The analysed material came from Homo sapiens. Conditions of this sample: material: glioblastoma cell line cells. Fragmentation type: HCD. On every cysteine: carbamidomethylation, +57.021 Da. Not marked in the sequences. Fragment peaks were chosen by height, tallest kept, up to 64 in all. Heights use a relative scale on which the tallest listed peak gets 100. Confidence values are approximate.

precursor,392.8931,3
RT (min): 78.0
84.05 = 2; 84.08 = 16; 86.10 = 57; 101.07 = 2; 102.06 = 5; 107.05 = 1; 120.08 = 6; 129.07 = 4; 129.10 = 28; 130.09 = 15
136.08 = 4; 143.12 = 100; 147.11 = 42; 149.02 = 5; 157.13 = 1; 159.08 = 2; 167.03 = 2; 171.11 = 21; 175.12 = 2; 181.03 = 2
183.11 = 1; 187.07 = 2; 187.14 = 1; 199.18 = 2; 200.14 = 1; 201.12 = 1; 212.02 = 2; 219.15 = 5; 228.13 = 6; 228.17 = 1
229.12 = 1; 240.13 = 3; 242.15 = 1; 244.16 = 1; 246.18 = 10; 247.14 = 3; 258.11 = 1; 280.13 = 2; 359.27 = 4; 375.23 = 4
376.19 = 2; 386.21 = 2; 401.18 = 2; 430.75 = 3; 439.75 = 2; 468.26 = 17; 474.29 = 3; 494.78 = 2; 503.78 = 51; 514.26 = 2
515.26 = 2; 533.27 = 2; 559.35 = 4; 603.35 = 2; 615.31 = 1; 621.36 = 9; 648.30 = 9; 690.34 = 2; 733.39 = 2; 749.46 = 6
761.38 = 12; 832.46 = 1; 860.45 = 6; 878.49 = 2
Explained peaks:
- 147.11: y1 +K
- 246.18: y2 +V
- 359.27: y3 +I
- 474.29: y4 +D
- 621.36: y5 +F
- 749.46: y6 +K
- 375.23: y6++
- 878.49: y7 +E
- 439.75: y7++
- 468.26: y8++ +G
- 503.78: y9++ +A
- 171.11: b2 +GI
- 242.15: b3 +A
- 129.10: y1-H2O
- 130.09: y1-NH3
- 228.17: y2-H2O
- 603.35: y5-H2O
- 430.75: y7-H2O++
- 494.78: y9-H2O++
- 143.12: a2
- 101.07: int AG-CO
- 129.07: int AG
- 159.08: int GE-CO
- 187.07: int GE
- 201.12: int DI-CO
- 229.12: int DI
- 258.11: int AGE
- 376.19: int FDI
- 386.21: int AGEK
- 84.05: imm(E-H2O)
- 84.08: imm(K-NH3)
- 86.10: imm(L/I)
- 102.06: imm(E)
- 120.08: imm(F)
Suggested sequence: GIAGEKFDIVK
Conf.: 99%
Also possible: n/a
Formula: C54H89N13O16; Mass error: +2.1 ppm; Matched intensity: 82%; Backbone bonds with an ion: 9 of 10; Organism: Homo sapiens